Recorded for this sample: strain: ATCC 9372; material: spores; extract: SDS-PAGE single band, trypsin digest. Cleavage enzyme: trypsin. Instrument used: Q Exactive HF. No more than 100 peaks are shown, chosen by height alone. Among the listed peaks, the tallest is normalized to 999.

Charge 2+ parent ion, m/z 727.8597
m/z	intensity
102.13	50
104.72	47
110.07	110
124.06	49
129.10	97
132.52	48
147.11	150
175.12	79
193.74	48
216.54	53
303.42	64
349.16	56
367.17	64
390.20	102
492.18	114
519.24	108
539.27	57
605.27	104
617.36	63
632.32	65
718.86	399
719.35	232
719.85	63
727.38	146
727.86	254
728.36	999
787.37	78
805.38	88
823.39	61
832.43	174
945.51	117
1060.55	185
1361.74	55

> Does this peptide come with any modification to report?
No, nothing to report.

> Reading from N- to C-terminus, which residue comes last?
K (lysine).

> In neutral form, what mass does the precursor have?
1453.705 Da, obtained as 2 × (m/z − 1.00728).

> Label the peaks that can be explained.
110.07 is imm H | 129.10 is y1-H2O | 147.11 is y1 | 390.20 is y3 | 492.18 is b5-H2O | 519.24 is y4 | 605.27 is b6-H2O | 632.32 is y5 | 718.86 is prec-H2O(2+) | 719.35 is prec-H2O(2+) iso1 | 727.86 is prec(2+) | 805.38 is b8-H2O | 823.39 is b8 | 832.43 is y7 | 945.51 is y8 | 1060.55 is y9

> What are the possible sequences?
EAGHDLTVIENEK
Confidence in the match: confident, 99%

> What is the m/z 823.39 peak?
Identity of m/z 823.39: b8 - the first 8 residues (EAGHDLTV), charge 1+.

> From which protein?
YfkM (BATR1942_01500, A0ABM5LTU7), residues 27 to 39.

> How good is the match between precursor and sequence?
The calculated m/z is 727.8597, so the error is 0.0 ppm.

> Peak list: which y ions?
y1, y3, y4, y5, y7, y8 and y9.